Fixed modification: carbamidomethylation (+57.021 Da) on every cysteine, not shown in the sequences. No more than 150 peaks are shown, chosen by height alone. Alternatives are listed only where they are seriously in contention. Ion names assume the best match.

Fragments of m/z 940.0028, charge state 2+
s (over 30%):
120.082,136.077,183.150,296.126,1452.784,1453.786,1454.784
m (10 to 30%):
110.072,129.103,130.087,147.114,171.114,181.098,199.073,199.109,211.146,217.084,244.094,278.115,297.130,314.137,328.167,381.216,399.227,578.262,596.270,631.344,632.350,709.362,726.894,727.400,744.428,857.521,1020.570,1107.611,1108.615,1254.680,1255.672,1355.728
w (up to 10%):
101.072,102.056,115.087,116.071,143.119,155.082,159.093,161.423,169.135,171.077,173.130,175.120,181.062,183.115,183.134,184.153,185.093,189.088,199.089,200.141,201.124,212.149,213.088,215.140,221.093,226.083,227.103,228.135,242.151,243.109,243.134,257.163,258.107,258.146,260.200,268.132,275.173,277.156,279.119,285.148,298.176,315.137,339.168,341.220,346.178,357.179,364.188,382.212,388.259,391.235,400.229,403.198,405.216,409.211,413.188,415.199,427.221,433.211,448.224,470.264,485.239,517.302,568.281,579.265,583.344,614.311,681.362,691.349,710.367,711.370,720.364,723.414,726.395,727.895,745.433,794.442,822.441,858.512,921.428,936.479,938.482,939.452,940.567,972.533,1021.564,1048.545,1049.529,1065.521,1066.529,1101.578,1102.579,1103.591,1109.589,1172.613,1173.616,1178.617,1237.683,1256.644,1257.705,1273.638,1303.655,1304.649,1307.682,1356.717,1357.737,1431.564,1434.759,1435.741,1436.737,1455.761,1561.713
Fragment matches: y1 (147.114); y2 (275.173); y3 (388.259); y4 (517.302); y5 (631.344); y6 (744.428); y7 (857.521); y8 (1020.570); y9 (1107.611); y10 (1254.680); y11 (1355.728); y12 (1452.784); y12++ (726.894); b2 (217.084); b3 (314.137); b4 (427.221); y1-H2O (129.103); y1-NH3 (130.087); y2-H2O (257.163); y2-NH3 (258.146); y6-NH3 (727.400); y12-H2O (1434.759); b2-H2O (199.073); b3-H2O (296.126); b4-H2O (409.211); a1 (102.056); a2 (189.088); a4 (399.227); int PT-CO (171.114); int PT-H2O (181.098); int PI-CO (183.150); int SP (185.093); int PT (199.109); int IN-CO (200.141); int PI (211.146); int EL-CO (215.140); int NE-H2O (226.083); int IN (228.135); int LQ (242.151); int EL (243.134); int NE (244.094); int YL (277.156); int SPI (298.176); int PTF-H2O (328.167); int INE-H2O (339.168); int LIN (341.220); int PTF (346.178); int INE (357.179); int SYL (364.188); int PTFS (433.211); int LINE (470.264); int NELQ (485.239); int PTFSYL (709.362); immonium Q (101.072); immonium F (120.082); immonium Y (136.077); int PI-CO isotope (184.153); int PI isotope (212.149); b3-H2O isotope (297.130); b3 isotope (315.137); a4 isotope (400.229); y5 isotope (632.350); int PTFSYL isotope (710.367); int PTFSYL 2nd isotope (711.370); y6 isotope (745.433); y9 isotope (1108.615); y12 isotope (1453.786); y12 2nd isotope (1454.784)
Best hit: ESPIPTFSYLINELQK 99%
Formula: C87H135N19O27
Theoretical neutral mass: 1877.9775 Da
Share of listed intensity explained: 70%
Bonds covered: 14 of 15
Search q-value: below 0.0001
Source protein: Probable NADPH dehydrogenase (CAALFM_C601420CA, Q5A4J9)
Residues the ladder does not order: E1-S2

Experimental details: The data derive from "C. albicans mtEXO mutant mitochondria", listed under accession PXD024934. Organism of origin: Candida albicans. The study examines how loss of the main mitochondrial RNA-degrading complex (mtEXO) changes the mitochondrial proteome of Candida albicans. Proteins from mitochondria isolated from mutant and control strains were compared by LC-MS/MS. Sample conditions: material: isolated mitochondria; extract: FASP trypsin digest. Enzyme: trypsin. Fragmentation: HCD; instrument: LTQ Orbitrap Elite.